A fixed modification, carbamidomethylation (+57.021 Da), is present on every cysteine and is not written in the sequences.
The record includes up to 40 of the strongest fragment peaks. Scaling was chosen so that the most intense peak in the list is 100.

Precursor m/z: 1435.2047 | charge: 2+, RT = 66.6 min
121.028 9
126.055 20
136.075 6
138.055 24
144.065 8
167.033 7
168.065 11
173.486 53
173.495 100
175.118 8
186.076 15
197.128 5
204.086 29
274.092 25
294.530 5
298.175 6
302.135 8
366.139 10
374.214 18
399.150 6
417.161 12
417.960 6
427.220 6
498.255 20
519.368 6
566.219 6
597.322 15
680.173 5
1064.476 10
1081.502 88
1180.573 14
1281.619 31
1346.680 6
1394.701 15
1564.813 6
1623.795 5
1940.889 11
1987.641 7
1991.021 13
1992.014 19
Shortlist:
1) TAEDYLGEPVTEAVITVPAYFNDAQR (90%)
Mods: none; Monoisotopic mass: 2868.3818 Da; Intensity explained: 44%; Bonds covered: 10 of 25; Stretches of unproven order: T1-E3, Y5-E8, P9-E12, A13-V14, P18-D23, A24-Q25
Annotation:
121.028 9 ?
126.055 20 ?
136.075 6 immonium Y
138.055 24 ?
144.065 8 ?
167.033 7 ?
168.065 11 ?
173.486 53 ?
173.495 100 ?
175.118 8 y1
186.076 15 ?
197.128 5 ?
204.086 29 ?
274.092 25 ?
294.530 5 ?
298.175 6 internal-PVT
302.135 8 b3
366.139 10 ?
374.214 18 y3
399.150 6 b4-H2O
417.161 12 b4
417.960 6 ?
427.220 6 internal-EPVT
498.255 20 internal-PVTEA
519.368 6 ?
566.219 6 ?
597.322 15 internal-PVTEAV
680.173 5 ?
1064.476 10 y9-NH3
1081.502 88 y9
1180.573 14 y10
1281.619 31 y11
1346.680 6 ?
1394.701 15 y12
1564.813 6 y14
1623.795 5 ?
1940.889 11 ?
1987.641 7 ?
1991.021 13 y18
1992.014 19 y18 13C

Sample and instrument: Peptides were generated by digestion with trypsin. For these measurements the instrument was Orbitrap Fusion and fragmentation was done by HCD.